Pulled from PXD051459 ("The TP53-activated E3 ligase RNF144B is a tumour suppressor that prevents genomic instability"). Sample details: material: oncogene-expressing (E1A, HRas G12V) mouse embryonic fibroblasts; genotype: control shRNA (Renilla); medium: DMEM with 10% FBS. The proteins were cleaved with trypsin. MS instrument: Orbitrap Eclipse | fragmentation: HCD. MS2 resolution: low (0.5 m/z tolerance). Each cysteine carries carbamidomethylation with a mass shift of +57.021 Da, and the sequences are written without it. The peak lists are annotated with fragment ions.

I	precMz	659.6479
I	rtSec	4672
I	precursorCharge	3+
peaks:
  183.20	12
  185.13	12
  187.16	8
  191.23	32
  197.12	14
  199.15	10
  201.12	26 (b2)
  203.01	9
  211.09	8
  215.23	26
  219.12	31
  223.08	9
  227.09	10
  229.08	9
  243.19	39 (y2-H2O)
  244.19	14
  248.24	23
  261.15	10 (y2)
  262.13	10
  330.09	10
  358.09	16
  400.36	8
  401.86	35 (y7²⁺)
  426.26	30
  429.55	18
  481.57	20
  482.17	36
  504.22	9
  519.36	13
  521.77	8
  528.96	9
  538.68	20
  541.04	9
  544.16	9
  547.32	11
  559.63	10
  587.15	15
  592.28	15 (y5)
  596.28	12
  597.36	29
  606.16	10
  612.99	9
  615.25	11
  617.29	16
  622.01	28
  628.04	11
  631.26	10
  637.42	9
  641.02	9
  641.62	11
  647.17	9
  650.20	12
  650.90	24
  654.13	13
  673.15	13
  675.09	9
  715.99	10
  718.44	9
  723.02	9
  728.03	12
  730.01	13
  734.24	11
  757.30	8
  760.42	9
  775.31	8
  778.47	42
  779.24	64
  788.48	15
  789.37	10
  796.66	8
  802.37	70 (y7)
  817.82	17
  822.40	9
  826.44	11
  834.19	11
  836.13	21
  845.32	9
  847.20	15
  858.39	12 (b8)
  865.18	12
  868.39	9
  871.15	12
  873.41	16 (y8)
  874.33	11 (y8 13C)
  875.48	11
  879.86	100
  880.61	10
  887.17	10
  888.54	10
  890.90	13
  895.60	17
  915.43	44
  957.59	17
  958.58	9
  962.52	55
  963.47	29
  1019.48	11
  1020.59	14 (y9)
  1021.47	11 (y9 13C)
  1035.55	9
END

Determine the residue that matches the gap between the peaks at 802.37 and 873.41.
That is a gap of 71.04, so it matches alanine (A) (residue mass 71.04).

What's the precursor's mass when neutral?
It is 1975.922 Da, since (m/z − 1.00728) × 3 gives that value.

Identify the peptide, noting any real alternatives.
TVMDEGPQVFAPLSDENK, probability 99%

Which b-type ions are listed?
b2 and b8.

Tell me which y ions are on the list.
y2, y5, y7, y8 and y9.

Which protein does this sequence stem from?
Centromere/kinetochore protein zw10 homolog (Zw10, O54692), residues 688 to 705.

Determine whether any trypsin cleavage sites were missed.
None were missed.